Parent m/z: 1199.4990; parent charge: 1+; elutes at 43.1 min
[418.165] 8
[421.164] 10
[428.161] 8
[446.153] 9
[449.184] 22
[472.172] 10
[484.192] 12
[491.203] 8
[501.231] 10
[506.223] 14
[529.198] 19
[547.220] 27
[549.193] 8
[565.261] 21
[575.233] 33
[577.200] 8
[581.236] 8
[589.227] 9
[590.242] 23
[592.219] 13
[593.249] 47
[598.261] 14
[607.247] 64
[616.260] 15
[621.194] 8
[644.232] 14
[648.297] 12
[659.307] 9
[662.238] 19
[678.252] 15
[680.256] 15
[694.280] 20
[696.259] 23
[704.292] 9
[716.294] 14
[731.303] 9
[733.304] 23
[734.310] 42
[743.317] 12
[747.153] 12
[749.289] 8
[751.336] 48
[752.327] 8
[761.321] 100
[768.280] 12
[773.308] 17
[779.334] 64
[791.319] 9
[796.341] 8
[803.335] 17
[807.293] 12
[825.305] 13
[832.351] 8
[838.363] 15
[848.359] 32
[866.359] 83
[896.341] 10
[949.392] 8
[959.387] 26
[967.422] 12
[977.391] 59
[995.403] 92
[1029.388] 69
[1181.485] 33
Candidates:
- AVYDGSWSEW - 98%
Modified residues: none
Monoisotopic mass: 1198.4931 Da
Cleavages seen: 6 of 9
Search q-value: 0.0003
Observed mass: 1198.492 Da
Order taken from the database: A1-V2, Y3-G5
Peak assignments: 418.165 (internal-GSWS), 421.164 (y3), 506.223 (b5), 565.261 (a6), 575.233 (b6-H2O), 593.249 (b6), 607.247 (y4), 694.280 (y5), 733.304 (y6-H2O), 751.336 (a7), 752.327 (a7 iso1), 761.321 (b7-H2O), 779.334 (b7), 838.363 (a8), 848.359 (b8-H2O), 866.359 (b8), 967.422 (a9), 977.391 (b9-H2O), 995.403 (b9), 1029.388 (y8), 1181.485 (precursor-H2O)

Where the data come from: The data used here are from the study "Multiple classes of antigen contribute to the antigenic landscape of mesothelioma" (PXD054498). The sample comes from Homo sapiens. Experimental condition: material: pleural effusion cells; clinical group: epithelioid malignant pleural mesothelioma; extract: HLA class I peptides (W6/32 immunoprecipitation). Was there a digestion step? No, the peptides were measured without protease treatment. The spectra were recorded on Bruker Daltonics timsTOF series.